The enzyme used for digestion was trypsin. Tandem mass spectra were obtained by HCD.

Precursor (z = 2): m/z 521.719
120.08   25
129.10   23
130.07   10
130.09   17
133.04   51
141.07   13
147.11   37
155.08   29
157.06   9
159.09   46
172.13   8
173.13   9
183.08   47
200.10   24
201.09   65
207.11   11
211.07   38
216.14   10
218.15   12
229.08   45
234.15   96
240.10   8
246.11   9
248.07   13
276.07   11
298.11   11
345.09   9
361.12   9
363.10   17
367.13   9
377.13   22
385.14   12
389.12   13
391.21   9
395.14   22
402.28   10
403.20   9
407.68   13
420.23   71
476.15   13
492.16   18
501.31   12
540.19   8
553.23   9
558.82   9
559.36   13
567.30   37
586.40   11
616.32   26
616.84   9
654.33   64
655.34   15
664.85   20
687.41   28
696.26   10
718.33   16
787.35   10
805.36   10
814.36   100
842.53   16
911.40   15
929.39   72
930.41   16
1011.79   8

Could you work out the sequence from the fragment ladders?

The neutral mass of the precursor (m/z 521.719, 2+) is 1041.423 Da.

With water plus a proton (19.018) as the starting point, the y ladder from the C-terminus reads:
y1 147.11: +128.09 = K
y2 234.15: +87.04 = S
y3 420.23: +186.08 = W
y4 567.30: +147.07 = F
y5 654.33: +87.03 = S
y6 814.36: +160.03 = C(+57.02)
y7 929.39: +115.03 = D
Last y ion to whole peptide (MH+): 113.04 = A with the terminal +42.01

Stepping through the b ions from the N-terminus, beginning from a proton (1.007):
b2 229.08: +228.07 = a mass that would fit N + N
b3 389.12: +160.04 = C(+57.02)
b4 476.15: +87.03 = S

The matched peptide reads [+42.0106]-ADC[+57.0215]SFWSK and has a calculated mass of 1041.423 Da.

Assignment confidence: 99%
Peak assignments: y6 = 814.36, y2 = 234.15, y7 = 929.39, y3 = 420.23, a2 = 201.09, y5 = 654.33, immonium C(cam) = 133.04, immonium W = 159.09, b2 = 229.08, b2-H2O = 211.07, y4 = 567.30, y1 = 147.11, immonium F = 120.08, y1-H2O = 129.10, int C[+57.0215]SF = 395.14, int C[+57.0215]SF-H2O = 377.13, y1-NH3 = 130.09, int DC[+57.0215]S = 363.10, y6^2+ = 407.68, int C[+57.0215]S = 248.07, b3 = 389.12, b4 = 476.15, int DC[+57.0215] = 276.07, y2-H2O = 216.14, a3 = 361.12, y3-NH3 = 403.20, int DC[+57.0215]S-H2O = 345.09